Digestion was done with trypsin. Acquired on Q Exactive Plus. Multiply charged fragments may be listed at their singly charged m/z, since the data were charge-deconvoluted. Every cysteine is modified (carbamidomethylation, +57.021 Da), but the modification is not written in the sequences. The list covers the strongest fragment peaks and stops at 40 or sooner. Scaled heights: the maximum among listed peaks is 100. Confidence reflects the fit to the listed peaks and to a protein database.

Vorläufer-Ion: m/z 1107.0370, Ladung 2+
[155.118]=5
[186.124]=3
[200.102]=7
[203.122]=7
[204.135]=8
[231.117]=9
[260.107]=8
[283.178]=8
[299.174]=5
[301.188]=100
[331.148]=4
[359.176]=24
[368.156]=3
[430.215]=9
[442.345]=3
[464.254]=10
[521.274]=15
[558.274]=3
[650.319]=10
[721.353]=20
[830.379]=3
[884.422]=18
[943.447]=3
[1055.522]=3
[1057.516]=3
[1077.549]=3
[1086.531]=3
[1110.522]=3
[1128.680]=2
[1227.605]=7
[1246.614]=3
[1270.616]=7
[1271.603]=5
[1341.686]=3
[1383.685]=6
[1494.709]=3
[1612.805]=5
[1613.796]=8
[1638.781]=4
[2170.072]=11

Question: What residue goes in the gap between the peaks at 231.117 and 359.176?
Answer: Peak-to-peak difference 128.059; matches glutamine (Q), residue mass 128.059.

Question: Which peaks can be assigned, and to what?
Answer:
| m/z | ion |
|---|---|
| 186.124 | y2-H2O |
| 200.102 | int(QA) |
| 203.122 | a2 |
| 204.135 | y2 |
| 231.117 | b2 |
| 260.107 | int(MQ) |
| 283.178 | y3-H2O |
| 301.188 | y3 |
| 331.148 | int(MQA) |
| 359.176 | b3 |
| 430.215 | b4 |
| 464.254 | y4 |
| 521.274 | y5 |
| 558.274 | b5 |
| 650.319 | y6 |
| 721.353 | y7 |
| 830.379 | b8 |
| 884.422 | y8 |
| 1055.522 | y9 |
| 1057.516 | y19^2 |
| 1270.616 | y11 |
| 1383.685 | y12 |
| 1494.709 | y13-NH3 |
| 1638.781 | y15-NH3 |

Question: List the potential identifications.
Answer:
- VMQAQGSQLTNK[+43.0058]YAEGYPGK (prob. 90%)

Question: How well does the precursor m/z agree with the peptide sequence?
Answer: Calculated m/z: 1107.0364; error: +0.5 ppm.